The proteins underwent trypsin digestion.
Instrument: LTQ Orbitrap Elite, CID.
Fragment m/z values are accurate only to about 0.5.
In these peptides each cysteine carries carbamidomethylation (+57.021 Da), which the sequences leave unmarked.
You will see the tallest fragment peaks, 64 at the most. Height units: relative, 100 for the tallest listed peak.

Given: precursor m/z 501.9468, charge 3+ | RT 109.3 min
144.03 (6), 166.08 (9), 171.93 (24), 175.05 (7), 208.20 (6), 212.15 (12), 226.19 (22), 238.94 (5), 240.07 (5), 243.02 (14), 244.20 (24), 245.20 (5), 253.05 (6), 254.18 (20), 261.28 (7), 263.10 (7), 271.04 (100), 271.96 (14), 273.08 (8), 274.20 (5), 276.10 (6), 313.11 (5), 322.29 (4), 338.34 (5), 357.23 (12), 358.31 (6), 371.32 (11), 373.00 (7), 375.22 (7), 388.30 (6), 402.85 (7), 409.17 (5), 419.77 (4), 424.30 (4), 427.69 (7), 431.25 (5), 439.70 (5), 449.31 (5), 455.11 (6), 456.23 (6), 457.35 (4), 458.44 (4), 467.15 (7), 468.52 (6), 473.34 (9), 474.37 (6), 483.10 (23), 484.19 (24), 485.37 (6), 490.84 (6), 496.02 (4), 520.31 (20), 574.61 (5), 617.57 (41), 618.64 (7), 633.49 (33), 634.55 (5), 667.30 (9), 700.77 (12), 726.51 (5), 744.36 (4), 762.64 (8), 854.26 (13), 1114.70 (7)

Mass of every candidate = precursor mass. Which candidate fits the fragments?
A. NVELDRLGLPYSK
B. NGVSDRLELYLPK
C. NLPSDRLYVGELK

B, which is NGVSDRLELYLPK.

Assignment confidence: confident
Assigned peaks: [(144.03, "a2"), (171.93, "b2"), (226.19, "y2-H2O"), (243.02, "a3"), (244.20, "y2"), (253.05, "b3-H2O"), (254.18, "b3-NH3"), (271.04, "b3"), (357.23, "y3"), (455.11, "b5-H2O"), (456.23, "b5-NH3"), (473.34, "b5"), (484.19, "b9-H2O^2+ or b9-NH3^2+"), (520.31, "y4"), (617.57, "y10^2+"), (633.49, "y5"), (634.55, "y5 isotope"), (667.30, "y11^2+"), (762.64, "y6")]